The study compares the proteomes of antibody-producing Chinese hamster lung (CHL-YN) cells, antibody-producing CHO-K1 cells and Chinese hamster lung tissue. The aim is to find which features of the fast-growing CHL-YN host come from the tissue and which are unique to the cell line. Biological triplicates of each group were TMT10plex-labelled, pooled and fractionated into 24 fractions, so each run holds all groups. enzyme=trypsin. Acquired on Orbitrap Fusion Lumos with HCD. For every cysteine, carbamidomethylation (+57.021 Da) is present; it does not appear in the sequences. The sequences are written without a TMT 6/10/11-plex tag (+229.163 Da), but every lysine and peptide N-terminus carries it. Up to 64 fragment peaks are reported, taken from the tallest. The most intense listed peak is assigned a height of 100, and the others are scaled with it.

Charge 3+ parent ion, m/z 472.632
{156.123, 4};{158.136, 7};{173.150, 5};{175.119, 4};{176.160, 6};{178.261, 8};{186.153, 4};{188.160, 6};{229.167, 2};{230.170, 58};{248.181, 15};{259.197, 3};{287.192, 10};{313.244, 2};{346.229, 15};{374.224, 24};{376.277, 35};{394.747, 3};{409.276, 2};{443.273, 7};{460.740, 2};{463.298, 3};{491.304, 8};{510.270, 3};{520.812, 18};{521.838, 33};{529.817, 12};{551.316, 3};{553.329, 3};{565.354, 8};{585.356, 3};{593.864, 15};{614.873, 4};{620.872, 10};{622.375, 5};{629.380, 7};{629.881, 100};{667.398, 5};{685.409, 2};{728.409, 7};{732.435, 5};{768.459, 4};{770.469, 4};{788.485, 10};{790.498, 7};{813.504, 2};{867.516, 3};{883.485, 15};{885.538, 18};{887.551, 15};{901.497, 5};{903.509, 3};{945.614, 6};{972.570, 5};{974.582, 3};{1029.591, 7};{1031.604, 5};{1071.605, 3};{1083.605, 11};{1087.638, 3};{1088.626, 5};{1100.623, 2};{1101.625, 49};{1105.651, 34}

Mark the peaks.
230.170 [whole tag], 376.277 [y1], 521.838 [y5²⁺], 374.224 [b2], 520.812 [b6²⁺], 346.229 [a2], 287.192 [b1], 565.354 [y6²⁺], 491.304 [y2], 945.614 [y4], 667.398 [internal-PPKD], 463.298 [b5²⁺], 259.197 [a1]

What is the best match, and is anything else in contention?
GSPPKDK
How sure: almost certain